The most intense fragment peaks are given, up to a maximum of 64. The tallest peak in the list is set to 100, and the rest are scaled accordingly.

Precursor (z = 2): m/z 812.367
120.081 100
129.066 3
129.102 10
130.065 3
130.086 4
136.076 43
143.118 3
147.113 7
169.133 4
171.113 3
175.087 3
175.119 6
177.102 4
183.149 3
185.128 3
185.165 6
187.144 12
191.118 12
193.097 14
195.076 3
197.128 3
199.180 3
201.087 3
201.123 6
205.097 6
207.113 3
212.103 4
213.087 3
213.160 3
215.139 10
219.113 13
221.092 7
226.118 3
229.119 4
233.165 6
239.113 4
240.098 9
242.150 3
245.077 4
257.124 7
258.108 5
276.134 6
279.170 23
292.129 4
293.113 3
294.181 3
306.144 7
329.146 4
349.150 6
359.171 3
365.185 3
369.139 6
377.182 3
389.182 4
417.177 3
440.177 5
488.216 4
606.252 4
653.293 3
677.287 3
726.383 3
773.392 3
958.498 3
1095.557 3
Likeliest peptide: GYQQEAYETGFAFL (tentative)
Measured neutral mass: 1622.719 Da
Marked peaks: y2 at 279.170 | b2 at 221.092 | b3 at 349.150 | b5 at 606.252 | b6 at 677.287 | a2 at 193.097 | internal GF-CO at 177.102 | internal FA-CO at 191.118 | internal EA at 201.087 | internal GF at 205.097 | internal FA at 219.113 | internal QE-H2O at 240.098 | internal QQ at 257.124 | internal QE at 258.108 | internal GFA at 276.134 | internal YQ at 292.129 | internal YE at 293.113 | internal TGF at 306.144 | internal QEA at 329.146 | internal TGFA at 377.182 | immonium F at 120.081 | immonium Y at 136.076

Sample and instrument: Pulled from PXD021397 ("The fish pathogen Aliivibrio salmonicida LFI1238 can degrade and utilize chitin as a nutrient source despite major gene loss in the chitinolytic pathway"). Taxonomy: Aliivibrio salmonicida LFI1238. Recorded for this sample: strain: LFI1238; medium: minimal medium with 1% beta-chitin as sole carbon source; time: mid-exponential phase. The protease here was trypsin. Instrument used: Q Exactive. Fragmentation used: HCD.